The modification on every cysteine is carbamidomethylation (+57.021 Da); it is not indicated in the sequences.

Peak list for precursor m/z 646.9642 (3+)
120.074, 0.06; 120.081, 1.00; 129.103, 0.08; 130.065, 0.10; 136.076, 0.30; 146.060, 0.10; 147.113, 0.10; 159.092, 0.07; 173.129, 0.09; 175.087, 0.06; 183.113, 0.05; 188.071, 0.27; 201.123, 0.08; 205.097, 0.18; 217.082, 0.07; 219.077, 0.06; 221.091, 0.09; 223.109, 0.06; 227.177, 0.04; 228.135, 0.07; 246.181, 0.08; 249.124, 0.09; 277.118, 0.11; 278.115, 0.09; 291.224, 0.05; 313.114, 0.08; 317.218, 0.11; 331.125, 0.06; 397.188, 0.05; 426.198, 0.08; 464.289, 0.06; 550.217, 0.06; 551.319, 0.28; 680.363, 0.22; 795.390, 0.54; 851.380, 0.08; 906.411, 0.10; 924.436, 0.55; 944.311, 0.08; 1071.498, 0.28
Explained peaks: 147.11 (y1+ +K) | 246.18 (y2+ +V) | 317.22 (y3+ +A) | 464.29 (y4+ +F) | 551.32 (y5+ +S) | 680.36 (y6+ +E) | 795.39 (y7+ +D) | 924.44 (y8+ +E) | 1071.50 (y9+ +F) | 331.13 (b4+) | 129.10 (y1-H2O+) | 313.11 (b4-H2O+) | 426.20 (b5-H2O+) | 173.13 (int. SI-CO) | 183.11 (int. SI-H2O) | 201.12 (int. SI) | 205.10 (int. GF) | 217.08 (int. ES) | 221.09 (int. YG) | 249.12 (int. FE-CO) | 277.12 (int. FE) | 278.12 (int. YGG) | 120.08 (imm. F) | 136.08 (imm. Y)
First choice: GGESIYGGFFEDESFAVK
Certainty: 99%
Mods: none | Elemental formula: C89H123N19O30 | Mass error: +1.3 ppm | Explained intensity: 78% | Cleavages seen: 10 of 17 | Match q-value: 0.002 | Protein match: Peptidyl-prolyl cis-trans isomerase G (Ppig, A2AR02) | Protein positions: 86-103 | Protein's organism: Mus musculus | Neutral mass: 1937.871 Da | Residues the ladder does not order: G1-S4, I5-F9

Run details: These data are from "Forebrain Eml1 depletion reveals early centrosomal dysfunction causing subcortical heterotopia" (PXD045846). The sample was prepared from Mus musculus. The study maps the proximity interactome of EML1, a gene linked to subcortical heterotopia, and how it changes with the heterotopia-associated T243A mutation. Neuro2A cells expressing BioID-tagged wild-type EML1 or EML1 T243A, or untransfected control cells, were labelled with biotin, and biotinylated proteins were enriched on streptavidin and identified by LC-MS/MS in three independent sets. Experimental condition: strain: Neuro2A; material: cells; genotype: BioID-EML1 wild type; treatment: biotin; dose: 0.05 mM; extract: streptavidin pull-down of biotinylated proteins. The sample was digested using trypsin. Fragmentation by HCD; spectra measured on Q Exactive.